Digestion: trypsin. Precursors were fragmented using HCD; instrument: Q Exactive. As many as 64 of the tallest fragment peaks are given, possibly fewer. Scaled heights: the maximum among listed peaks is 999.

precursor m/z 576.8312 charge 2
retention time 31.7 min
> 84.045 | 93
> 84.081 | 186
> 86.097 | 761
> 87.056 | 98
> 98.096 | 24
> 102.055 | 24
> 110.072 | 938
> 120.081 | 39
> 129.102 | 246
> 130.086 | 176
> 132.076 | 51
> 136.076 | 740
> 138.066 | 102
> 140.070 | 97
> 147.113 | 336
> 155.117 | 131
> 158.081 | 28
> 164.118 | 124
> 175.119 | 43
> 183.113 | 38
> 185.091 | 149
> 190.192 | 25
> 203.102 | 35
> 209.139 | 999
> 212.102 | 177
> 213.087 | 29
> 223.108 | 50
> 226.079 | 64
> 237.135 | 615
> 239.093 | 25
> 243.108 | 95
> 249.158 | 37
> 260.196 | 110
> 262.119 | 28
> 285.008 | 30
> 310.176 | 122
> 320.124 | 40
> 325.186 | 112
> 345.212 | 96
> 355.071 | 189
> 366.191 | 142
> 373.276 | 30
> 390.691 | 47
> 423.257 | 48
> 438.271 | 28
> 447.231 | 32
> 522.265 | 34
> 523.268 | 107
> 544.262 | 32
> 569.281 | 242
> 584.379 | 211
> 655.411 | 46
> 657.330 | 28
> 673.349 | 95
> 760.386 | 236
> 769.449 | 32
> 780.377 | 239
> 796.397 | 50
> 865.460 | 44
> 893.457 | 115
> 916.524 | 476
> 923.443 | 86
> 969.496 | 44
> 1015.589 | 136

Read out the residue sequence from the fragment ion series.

The precursor sits at m/z 576.8312 with charge 2+, so the neutral mass is 1151.648 Da.

Stepping through the y ions from the C-terminus, beginning from water plus a proton (19.018):
y1 147.113: +128.095 = K
y2 260.196: +113.083 = L/I
y3 373.276: +113.080 = L/I
y5 584.379: +211.103 = possibly N + P (order not shown)
y6 655.411: +71.032 = A
y7 769.449: +114.038 = N
y8 916.524: +147.075 = F
y9 1015.589: +99.065 = V
Taking the last y ion from MH+ leaves 137.07 = H

b series from the N-terminal end, starting value H+ (1.007):
b2 237.135: +236.128 = possibly H + V (order not shown)
b? 569.281: +332.146 = a gap, left open
b? 780.377: +211.096 = possibly N + P (order not shown)
b? 893.457: +113.080 = L/I
From the last b ion up to MH+ less water: 241.19 = possibly K + L/I (order not shown)

Partial sequence: HVFNA(211.096 Da)LLK. Each L may be isoleucine.

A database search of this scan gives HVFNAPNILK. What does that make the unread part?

211.096: PN, 211.096 by calculation
The whole peptide comes to 1151.645 Da, against 1151.648 measured.

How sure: 99%
Annotated peaks: 209.14: a2, 110.07: H immonium, 86.10: L/I immonium, 237.14: b2, 916.52: y8, 147.11: y1, 129.10: y1-18, 569.28: b5, 780.38: b7, 584.38: y5, 84.08: K-17 immonium, 212.10: internal PN, 130.09: y1-17, 366.19: b3-18, 1015.59: y9, 893.46: b8, 325.19: internal PNI, 260.20: y2, 87.06: N immonium, 390.69: b7(2+), 655.41: y6, 865.46: a8, 120.08: F immonium, 447.23: b8(2+), 769.45: y7, 373.28: y3, 262.12: internal FN, 438.27: internal PNIL